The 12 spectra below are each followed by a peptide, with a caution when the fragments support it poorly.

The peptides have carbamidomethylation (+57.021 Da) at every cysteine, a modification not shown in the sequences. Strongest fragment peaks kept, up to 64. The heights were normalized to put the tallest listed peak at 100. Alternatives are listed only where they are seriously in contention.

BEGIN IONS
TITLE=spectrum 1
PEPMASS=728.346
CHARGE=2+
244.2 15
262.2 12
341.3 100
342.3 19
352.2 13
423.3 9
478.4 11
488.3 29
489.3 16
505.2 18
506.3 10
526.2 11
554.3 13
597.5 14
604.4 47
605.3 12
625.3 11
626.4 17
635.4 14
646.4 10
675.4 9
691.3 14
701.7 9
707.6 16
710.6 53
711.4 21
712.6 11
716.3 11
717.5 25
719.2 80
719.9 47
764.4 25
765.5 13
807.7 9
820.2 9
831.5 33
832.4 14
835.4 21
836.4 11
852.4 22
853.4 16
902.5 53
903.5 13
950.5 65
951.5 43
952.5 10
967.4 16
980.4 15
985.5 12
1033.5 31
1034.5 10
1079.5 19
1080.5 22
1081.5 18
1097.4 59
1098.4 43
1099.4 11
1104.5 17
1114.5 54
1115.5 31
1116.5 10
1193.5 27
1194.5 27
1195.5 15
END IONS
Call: unidentified

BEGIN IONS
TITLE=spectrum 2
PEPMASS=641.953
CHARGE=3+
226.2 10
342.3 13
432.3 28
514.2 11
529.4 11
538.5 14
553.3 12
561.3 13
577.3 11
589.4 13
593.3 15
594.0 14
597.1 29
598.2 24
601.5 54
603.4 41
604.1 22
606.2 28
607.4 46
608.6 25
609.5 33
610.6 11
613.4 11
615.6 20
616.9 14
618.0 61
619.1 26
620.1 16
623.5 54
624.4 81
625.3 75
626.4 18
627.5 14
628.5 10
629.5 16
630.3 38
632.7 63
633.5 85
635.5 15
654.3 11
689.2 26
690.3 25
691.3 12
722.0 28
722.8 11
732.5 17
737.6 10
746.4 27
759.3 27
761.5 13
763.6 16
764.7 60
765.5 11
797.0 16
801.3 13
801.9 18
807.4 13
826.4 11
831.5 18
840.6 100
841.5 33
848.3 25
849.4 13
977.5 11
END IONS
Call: no confident match

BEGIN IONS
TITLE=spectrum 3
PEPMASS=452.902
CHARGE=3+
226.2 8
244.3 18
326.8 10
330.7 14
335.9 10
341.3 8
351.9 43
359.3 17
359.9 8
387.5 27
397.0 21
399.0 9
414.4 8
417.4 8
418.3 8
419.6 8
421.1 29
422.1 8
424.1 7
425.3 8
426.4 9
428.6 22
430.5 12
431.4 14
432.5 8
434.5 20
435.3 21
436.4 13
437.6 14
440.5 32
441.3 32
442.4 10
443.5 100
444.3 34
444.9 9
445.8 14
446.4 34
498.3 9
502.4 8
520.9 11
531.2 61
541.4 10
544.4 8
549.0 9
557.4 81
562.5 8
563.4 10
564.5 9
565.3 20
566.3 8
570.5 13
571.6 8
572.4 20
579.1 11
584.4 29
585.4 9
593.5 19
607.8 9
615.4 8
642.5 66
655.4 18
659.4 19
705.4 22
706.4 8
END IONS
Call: no reliable match

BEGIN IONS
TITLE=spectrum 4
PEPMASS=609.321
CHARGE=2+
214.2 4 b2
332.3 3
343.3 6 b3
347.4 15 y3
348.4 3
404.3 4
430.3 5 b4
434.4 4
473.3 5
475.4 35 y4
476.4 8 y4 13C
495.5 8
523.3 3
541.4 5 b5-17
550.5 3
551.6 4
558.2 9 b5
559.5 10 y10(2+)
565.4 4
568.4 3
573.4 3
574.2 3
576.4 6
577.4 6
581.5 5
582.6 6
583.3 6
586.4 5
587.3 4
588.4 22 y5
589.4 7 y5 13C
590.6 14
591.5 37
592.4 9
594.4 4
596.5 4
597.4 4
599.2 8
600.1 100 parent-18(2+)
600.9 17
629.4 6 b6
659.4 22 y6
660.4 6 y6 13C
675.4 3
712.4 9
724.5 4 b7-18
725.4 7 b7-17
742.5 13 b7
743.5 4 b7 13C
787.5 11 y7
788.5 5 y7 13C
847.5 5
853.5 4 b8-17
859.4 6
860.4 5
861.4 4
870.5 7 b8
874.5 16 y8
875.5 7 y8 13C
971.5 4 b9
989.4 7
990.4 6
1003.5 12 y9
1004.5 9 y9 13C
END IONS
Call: VNESQAIQTAR via the M+1 peak
Confidence in the match: 0.90
Bonds covered: 9 of 10

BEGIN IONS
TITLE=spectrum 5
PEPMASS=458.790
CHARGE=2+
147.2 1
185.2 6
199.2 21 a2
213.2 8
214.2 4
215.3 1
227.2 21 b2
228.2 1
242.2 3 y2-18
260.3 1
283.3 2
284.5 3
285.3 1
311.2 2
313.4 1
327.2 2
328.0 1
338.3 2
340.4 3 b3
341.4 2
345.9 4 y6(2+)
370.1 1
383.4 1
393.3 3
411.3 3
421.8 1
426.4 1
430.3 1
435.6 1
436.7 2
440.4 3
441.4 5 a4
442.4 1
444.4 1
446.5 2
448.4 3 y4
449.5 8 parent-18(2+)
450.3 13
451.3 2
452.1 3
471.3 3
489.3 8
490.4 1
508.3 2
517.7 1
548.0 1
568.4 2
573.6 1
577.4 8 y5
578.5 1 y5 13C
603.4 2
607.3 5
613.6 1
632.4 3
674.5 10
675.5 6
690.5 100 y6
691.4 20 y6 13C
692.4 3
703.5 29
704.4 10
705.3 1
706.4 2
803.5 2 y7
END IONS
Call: LIIESTIK
Confidence in the match: 0.85
Bonds covered: 4 of 7

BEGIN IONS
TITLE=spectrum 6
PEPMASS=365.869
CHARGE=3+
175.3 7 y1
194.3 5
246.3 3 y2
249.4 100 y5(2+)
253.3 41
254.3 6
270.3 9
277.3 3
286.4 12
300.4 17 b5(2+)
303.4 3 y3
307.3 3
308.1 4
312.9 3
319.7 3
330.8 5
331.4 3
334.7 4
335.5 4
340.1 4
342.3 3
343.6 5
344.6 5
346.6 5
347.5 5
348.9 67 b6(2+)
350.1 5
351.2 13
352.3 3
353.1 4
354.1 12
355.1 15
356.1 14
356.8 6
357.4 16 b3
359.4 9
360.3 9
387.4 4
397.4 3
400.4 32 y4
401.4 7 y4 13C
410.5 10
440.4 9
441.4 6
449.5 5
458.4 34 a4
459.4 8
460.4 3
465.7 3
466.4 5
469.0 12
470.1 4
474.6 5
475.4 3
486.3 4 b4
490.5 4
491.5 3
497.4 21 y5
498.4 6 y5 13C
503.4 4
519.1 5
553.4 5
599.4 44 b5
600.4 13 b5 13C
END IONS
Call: AREELPPGAR
Confidence in the match: 0.80

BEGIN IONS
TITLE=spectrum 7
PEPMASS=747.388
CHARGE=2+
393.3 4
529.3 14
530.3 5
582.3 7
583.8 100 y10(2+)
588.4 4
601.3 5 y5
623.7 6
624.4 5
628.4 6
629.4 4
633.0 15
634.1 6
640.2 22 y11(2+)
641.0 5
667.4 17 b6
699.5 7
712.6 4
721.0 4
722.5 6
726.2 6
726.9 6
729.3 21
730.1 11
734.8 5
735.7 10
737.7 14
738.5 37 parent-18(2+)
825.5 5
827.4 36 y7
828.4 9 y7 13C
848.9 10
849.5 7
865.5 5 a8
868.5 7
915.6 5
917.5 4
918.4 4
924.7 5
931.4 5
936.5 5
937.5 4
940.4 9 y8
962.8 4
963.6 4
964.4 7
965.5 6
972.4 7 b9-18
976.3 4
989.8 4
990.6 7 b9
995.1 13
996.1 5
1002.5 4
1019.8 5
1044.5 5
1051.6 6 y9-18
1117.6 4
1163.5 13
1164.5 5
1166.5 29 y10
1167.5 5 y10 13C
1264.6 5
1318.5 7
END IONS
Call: DVLPELPEPDEIK
Confidence in the match: 0.90
Bonds covered: 6 of 12

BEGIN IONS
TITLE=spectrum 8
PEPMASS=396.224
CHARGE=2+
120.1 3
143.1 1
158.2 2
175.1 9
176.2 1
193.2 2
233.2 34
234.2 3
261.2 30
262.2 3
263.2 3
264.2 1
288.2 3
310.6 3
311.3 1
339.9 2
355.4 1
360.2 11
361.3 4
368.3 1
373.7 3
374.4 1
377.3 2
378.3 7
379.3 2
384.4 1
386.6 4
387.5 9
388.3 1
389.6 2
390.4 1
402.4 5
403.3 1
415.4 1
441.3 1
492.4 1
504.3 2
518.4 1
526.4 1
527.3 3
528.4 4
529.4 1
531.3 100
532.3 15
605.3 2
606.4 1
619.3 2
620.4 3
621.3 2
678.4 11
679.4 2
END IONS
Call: unidentified

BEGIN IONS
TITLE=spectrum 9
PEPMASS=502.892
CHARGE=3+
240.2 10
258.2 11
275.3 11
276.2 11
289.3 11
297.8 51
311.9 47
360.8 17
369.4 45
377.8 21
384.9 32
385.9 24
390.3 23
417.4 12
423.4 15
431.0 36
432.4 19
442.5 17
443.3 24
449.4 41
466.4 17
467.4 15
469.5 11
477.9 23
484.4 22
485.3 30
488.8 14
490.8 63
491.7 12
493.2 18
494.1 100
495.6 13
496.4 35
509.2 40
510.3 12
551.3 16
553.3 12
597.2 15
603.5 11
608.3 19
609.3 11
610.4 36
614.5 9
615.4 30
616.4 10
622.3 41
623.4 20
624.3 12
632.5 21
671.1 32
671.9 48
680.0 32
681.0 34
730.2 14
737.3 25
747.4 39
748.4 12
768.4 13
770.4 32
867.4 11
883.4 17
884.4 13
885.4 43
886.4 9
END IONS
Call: no peptide assigned

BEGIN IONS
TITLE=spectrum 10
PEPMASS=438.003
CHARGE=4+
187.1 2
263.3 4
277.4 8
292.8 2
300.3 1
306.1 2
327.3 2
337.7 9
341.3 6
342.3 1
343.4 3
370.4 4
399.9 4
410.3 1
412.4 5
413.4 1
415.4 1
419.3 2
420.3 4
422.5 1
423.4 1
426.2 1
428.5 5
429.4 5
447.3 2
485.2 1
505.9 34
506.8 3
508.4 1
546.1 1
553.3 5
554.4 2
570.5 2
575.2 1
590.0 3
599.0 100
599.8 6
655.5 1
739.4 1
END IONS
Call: unassigned

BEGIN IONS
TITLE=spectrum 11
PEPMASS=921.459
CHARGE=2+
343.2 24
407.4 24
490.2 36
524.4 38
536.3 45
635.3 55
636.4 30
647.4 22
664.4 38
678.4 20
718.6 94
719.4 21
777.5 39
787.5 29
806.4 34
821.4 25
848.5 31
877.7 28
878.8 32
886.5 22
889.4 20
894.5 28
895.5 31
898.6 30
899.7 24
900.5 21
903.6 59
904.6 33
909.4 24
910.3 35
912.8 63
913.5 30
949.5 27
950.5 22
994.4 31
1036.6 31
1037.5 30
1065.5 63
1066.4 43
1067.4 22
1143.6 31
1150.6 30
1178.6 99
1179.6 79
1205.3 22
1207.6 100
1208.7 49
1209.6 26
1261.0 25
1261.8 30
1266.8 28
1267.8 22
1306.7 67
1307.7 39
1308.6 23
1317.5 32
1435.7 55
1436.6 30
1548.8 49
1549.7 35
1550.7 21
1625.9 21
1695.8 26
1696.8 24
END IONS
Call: no confident match

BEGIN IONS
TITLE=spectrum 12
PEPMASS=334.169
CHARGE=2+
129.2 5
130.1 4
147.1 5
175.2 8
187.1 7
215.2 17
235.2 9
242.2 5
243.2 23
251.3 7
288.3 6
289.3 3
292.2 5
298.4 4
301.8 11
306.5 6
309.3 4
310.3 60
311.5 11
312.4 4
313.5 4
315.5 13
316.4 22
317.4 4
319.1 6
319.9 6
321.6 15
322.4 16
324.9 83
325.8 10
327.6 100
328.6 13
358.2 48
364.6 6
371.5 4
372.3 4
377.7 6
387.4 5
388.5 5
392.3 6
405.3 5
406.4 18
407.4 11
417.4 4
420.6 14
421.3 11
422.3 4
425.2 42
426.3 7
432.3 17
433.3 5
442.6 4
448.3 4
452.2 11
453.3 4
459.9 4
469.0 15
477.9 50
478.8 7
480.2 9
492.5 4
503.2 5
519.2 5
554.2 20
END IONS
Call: unidentified

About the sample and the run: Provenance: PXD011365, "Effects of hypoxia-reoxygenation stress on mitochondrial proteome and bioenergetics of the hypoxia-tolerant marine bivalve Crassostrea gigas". Organism: Magallana gigas. Cleavage enzyme: trypsin. Fragment m/z values are accurate only to about 0.5.